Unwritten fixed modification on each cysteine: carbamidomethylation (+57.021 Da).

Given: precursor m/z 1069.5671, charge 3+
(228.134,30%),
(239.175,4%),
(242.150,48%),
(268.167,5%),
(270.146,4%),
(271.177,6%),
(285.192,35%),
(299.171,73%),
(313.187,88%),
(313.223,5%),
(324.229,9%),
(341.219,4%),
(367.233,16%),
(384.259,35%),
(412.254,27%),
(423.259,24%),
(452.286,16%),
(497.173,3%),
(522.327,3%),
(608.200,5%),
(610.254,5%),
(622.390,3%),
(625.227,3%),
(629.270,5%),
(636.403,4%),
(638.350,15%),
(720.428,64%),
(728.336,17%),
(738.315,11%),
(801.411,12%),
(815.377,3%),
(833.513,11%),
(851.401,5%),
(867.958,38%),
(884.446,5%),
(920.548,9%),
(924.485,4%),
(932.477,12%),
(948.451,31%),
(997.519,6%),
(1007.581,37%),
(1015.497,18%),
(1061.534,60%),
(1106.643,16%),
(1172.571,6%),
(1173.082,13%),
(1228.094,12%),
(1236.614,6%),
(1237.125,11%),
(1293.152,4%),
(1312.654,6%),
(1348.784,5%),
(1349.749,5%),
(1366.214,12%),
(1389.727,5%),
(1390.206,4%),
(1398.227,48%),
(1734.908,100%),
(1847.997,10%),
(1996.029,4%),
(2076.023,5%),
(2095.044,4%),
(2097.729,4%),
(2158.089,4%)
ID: AIGAVPLIQGEYM[Oxidation]IPCEK[GG]VSSLPTVYLK - confident, 99%
Modified residues: oxidation on M13 and a diglycine remnant of ubiquitin on K18
Formula: C145H236N34O43S2
Calculated monoisotopic mass: 3205.6767 Da
Bond coverage: 17 of 27
Observed mass: 3205.679 Da
Peaks accounted for:
(228.134,30%) internal GAV,
(239.175,4%) unassigned,
(242.150,48%) b3,
(268.167,5%) internal AVP,
(270.146,4%) unassigned,
(271.177,6%) unassigned,
(285.192,35%) a4,
(299.171,73%) internal IQG,
(313.187,88%) b4,
(313.223,5%) unassigned,
(324.229,9%) internal PLI,
(341.219,4%) internal IGAV,
(367.233,16%) unassigned,
(384.259,35%) a5,
(412.254,27%) b5,
(423.259,24%) y3,
(452.286,16%) internal PLIQ,
(497.173,3%) internal GEYM[Oxidation],
(522.327,3%) y4,
(608.200,5%) unassigned,
(610.254,5%) unassigned,
(622.390,3%) b7,
(625.227,3%) unassigned,
(629.270,5%) internal PCEK[GG],
(636.403,4%) unassigned,
(638.350,15%) internal PLIQGE,
(720.428,64%) y6,
(728.336,17%) internal PCEK[GG]V,
(738.315,11%) unassigned,
(801.411,12%) unassigned,
(815.377,3%) unassigned,
(833.513,11%) y7,
(851.401,5%) unassigned,
(867.958,38%) y14++,
(884.446,5%) unassigned,
(920.548,9%) b10,
(924.485,4%) unassigned,
(932.477,12%) unassigned,
(948.451,31%) unassigned,
(997.519,6%) unassigned,
(1007.581,37%) y9,
(1015.497,18%) unassigned,
(1061.534,60%) unassigned,
(1106.643,16%) y10,
(1172.571,6%) y19++,
(1173.082,13%) y19++ M+1,
(1228.094,12%) y20-NH3++,
(1236.614,6%) y20++,
(1237.125,11%) y20++ M+1,
(1293.152,4%) y21++,
(1312.654,6%) unassigned,
(1348.784,5%) y11,
(1349.749,5%) unassigned,
(1366.214,12%) y23-CH4SO++,
(1389.727,5%) unassigned,
(1390.206,4%) unassigned,
(1398.227,48%) y23++,
(1734.908,100%) y14,
(1847.997,10%) y15,
(1996.029,4%) unassigned,
(2076.023,5%) unassigned,
(2095.044,4%) unassigned,
(2097.729,4%) unassigned,
(2158.089,4%) y17

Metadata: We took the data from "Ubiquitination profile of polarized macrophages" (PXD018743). Source organism: Mus musculus. Experimental condition: material: macrophages; treatment: vehicle (PBS); extract: K-ε-GG ubiquitin remnant peptide enrichment. Digested with trypsin. Acquisition: HCD on Q Exactive.